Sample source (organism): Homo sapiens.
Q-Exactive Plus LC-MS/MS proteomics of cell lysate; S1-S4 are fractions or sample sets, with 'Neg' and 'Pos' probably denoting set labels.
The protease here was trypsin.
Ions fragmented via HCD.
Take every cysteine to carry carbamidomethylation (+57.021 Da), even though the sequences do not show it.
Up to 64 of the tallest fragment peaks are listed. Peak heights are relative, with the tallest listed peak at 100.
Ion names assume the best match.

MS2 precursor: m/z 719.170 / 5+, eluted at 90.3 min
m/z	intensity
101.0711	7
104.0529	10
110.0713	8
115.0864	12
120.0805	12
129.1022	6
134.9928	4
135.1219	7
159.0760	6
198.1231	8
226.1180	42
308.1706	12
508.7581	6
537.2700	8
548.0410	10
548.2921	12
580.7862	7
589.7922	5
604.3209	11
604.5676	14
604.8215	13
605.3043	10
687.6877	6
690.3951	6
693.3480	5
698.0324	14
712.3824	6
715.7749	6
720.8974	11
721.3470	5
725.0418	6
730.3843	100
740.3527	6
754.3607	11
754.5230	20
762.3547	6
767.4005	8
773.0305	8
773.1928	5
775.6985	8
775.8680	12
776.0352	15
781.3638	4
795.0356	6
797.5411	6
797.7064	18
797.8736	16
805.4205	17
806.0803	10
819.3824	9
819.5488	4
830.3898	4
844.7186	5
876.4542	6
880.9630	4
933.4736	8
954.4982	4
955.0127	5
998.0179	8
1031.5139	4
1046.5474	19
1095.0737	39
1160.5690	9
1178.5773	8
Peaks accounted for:
y14++	880.9630
y15++	954.4982
y16++	998.0179
y17++	1046.5474
y17+++	698.0324
y18++	1095.0737
y18+++	730.3843
b3	308.1706
b6	605.3043
b8	805.4205
b9	876.4542
b10	933.4736
b13	1178.5773
b13++	589.7922
y1-H2O	129.1022
b11-H2O++	508.7581
b12-H2O++	537.2700
b13-H2O	1160.5690
b13-H2O++	580.7862
b15-H2O++	693.3480
internal-SA	159.0760
internal-PQ-CO	198.1231
internal-PQ	226.1180
Imm-Q	101.0711
Imm-H	110.0713
Imm-F	120.0805
Peptide call: LGHPEALSAGTGSPQPPSFTYAQQREKPRVQEK
Assignment confidence: 0.90
PTMs: none
Calculated mass: 3590.8230 Da
Matched intensity: 53%
Organism: Homo sapiens
Precursor neutral mass: 3590.814 Da